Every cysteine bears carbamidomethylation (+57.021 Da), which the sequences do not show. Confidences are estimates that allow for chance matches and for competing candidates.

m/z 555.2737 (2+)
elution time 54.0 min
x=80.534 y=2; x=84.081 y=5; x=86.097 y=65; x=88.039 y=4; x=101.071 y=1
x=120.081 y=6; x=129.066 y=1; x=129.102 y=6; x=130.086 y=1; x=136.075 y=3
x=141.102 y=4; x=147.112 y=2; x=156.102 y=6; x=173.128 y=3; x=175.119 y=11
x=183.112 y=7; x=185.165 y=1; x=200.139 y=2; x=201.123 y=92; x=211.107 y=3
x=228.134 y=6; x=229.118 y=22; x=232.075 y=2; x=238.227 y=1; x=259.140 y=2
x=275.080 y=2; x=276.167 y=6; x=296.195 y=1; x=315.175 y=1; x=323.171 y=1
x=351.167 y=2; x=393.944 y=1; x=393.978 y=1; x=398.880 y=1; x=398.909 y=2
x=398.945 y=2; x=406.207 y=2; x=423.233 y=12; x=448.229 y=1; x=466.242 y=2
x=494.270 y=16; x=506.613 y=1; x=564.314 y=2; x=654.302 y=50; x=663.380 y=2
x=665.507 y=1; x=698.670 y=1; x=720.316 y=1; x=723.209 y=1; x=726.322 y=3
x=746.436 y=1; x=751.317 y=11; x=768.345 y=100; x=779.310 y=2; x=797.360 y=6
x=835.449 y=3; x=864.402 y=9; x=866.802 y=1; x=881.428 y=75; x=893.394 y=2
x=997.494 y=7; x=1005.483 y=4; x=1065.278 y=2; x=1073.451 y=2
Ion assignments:
175.119  y1+ +R
276.167  y2+ +T
423.233  y3+ +F
494.270  y4+ +A
654.302  y5+ +C
768.345  y6+ +N
881.428  y7+ +L
229.118  b2+ +DI
259.140  y2-NH3+
406.207  y3-NH3+
751.317  y6-NH3+
864.402  y7-NH3+
211.107  b2-H2O+
88.039  a1+
201.123  a2+
200.139  internal LN-CO
228.134  internal LN
232.075  internal CA
275.080  internal NC
86.097  immonium L/I
120.081  immonium F
Best hit: DILNCAFTR (99%)
Elemental formula: C47H76N14O15S
Monoisotopic mass: 1108.5335 Da
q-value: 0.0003
Observed mass: 1108.533 Da
Residues whose order the peaks leave open: D1-I2

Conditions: Sample: Schistosoma mansoni. Sample details: material: esophageal fragment of adult worm; time: adult, 45 days after mouse infection. The digesting enzyme was trypsin. Mass spectrometer: Q Exactive HF.